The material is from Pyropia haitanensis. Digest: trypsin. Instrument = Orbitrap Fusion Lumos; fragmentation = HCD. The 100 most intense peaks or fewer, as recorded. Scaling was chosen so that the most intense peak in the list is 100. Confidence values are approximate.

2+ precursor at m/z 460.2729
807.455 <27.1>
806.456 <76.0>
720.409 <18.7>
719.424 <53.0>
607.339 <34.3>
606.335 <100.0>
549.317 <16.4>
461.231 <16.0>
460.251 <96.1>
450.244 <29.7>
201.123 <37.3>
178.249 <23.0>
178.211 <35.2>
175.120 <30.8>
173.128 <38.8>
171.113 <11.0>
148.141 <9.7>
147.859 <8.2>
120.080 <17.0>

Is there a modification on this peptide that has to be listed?
No modification to report.

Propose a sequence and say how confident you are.
#1 ISLGVGAFR - firm

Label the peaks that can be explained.
y1 = 175.120, y4 = 450.244, y5 = 549.317, y6 = 606.335, y7 = 719.424, y8 = 806.456, b2 = 201.123, a2 = 173.128, int(LG) = 171.113, F immonium = 120.080, y6 iso1 = 607.339, y8 iso1 = 807.455

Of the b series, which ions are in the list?
b2.

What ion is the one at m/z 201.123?
At m/z 201.123: b2, corresponding to the first 2 residues (IS), charge 1+.

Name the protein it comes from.
Uncharacterized protein (I4F81_000181, A0ACC3BI44, Pyropia yezoensis), residues 42 to 50.